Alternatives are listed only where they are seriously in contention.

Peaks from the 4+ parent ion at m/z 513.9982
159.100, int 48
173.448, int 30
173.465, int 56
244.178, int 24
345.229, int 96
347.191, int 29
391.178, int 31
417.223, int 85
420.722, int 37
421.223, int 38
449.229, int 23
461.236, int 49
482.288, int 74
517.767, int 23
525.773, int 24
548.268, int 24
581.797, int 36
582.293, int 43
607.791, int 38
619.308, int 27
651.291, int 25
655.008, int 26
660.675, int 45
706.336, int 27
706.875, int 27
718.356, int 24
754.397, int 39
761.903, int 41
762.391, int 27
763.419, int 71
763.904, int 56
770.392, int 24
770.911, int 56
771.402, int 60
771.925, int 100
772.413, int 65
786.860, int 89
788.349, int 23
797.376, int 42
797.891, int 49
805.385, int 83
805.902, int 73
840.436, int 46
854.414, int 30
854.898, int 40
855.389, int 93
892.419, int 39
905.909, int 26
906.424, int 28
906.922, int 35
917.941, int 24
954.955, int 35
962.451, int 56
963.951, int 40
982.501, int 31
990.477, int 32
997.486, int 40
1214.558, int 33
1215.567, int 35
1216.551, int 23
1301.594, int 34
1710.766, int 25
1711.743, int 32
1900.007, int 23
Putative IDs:
- ELSNSASWQHGSSPSHTLK (confidence 0.99)
Formula: C87H133N27O31
Source protein: Microtubule-associated serine/threonine-protein kinase 4 (Mast4, Q811L6)
Protein positions: 2132-2150
Precursor neutral mass: 2051.964 Da
Explained peaks:
159.100, int 48 <n/a>
173.448, int 30 <n/a>
173.465, int 56 <n/a>
244.178, int 24 <z2>
345.229, int 96 <z3>
347.191, int 29 <c3>
391.178, int 31 <n/a>
417.223, int 85 <n/a>
420.722, int 37 <z8^2+>
421.223, int 38 <z8^2+ iso1>
449.229, int 23 <z9^2+>
461.236, int 49 <c4>
482.288, int 74 <z4>
517.767, int 23 <z10^2+>
525.773, int 24 <n/a>
548.268, int 24 <c5>
581.797, int 36 <z11^2+>
582.293, int 43 <z11^2+ iso1>
607.791, int 38 <c11^2+>
619.308, int 27 <c6>
651.291, int 25 <c12^2+>
655.008, int 26 <n/a>
660.675, int 45 <n/a>
706.336, int 27 <c7>
706.875, int 27 <n/a>
718.356, int 24 <z13^2+>
754.397, int 39 <n/a>
761.903, int 41 <n/a>
762.391, int 27 <n/a>
763.419, int 71 <n/a>
763.904, int 56 <n/a>
770.392, int 24 <n/a>
770.911, int 56 <n/a>
771.402, int 60 <n/a>
771.925, int 100 <n/a>
772.413, int 65 <n/a>
786.860, int 89 <c15^2+>
788.349, int 23 <n/a>
797.376, int 42 <z15^2+>
797.891, int 49 <n/a>
805.385, int 83 <n/a>
805.902, int 73 <n/a>
840.436, int 46 <z8>
854.414, int 30 <z16^2+>
854.898, int 40 <n/a>
855.389, int 93 <c16^2+>
892.419, int 39 <c8>
905.909, int 26 <c17^2+>
906.424, int 28 <n/a>
906.922, int 35 <n/a>
917.941, int 24 <n/a>
954.955, int 35 <n/a>
962.451, int 56 <c18^2+>
963.951, int 40 <n/a>
982.501, int 31 <n/a>
990.477, int 32 <n/a>
997.486, int 40 <n/a>
1214.558, int 33 <c11>
1215.567, int 35 <c11 iso1>
1216.551, int 23 <n/a>
1301.594, int 34 <c12>
1710.766, int 25 <n/a>
1711.743, int 32 <n/a>
1900.007, int 23 <n/a>

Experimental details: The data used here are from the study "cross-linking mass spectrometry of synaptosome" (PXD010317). In terms of species, the sample is from Mus musculus. Sample details: run type: fraction series; strain: C57BL/6; material: cerebellum; extract: synaptosome fraction; treatment: DSSO cross-linking; fraction: SCX fraction 19. Proteolysis: trypsin. Run on LTQ Orbitrap Elite, fragmented with ETD.